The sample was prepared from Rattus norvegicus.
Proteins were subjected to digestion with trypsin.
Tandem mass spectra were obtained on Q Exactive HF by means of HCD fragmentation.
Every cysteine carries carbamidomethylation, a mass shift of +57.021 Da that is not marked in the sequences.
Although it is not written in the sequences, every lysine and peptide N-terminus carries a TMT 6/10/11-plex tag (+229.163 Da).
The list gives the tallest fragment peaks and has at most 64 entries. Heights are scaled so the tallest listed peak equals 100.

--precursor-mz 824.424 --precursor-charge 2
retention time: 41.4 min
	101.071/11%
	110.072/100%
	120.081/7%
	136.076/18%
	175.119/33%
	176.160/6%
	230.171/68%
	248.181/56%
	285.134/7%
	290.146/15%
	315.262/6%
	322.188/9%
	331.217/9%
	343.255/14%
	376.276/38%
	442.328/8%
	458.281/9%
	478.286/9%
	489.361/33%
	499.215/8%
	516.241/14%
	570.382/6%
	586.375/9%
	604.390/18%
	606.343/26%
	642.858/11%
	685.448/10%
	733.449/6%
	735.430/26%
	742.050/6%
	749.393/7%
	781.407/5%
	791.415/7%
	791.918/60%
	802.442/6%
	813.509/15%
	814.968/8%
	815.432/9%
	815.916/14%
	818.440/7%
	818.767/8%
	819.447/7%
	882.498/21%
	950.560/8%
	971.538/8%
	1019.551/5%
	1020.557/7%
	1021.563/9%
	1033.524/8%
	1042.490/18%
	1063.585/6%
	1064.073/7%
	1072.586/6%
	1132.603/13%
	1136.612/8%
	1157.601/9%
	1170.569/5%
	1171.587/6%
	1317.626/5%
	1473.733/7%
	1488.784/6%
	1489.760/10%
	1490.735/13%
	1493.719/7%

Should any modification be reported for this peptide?
No reportable modification.

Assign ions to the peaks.
101.071: Imm-Q, 120.081: Imm-F, 175.119: y1, 230.171: whole tag, 290.146: y2, 331.217: b1, 478.286: b2, 499.215: y4-NH3, 516.241: y4, 606.343: b3, 815.916: p-NH3 2+, 1033.524: b7, 1042.490: y9, 1132.603: b8, 1170.569: y10, 1317.626: y11, 1473.733: b11

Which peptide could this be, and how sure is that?
TFQPGSWVPEDR, 99%

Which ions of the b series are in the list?
b1, b2, b3, b7, b8 and b11.

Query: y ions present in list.
y1, y2, y4, y9, y10 and y11.

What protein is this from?
RGD1560158 (Predicted), isoform CRA_b (Ndufaf2, A6I5J8), residues 152 to 163.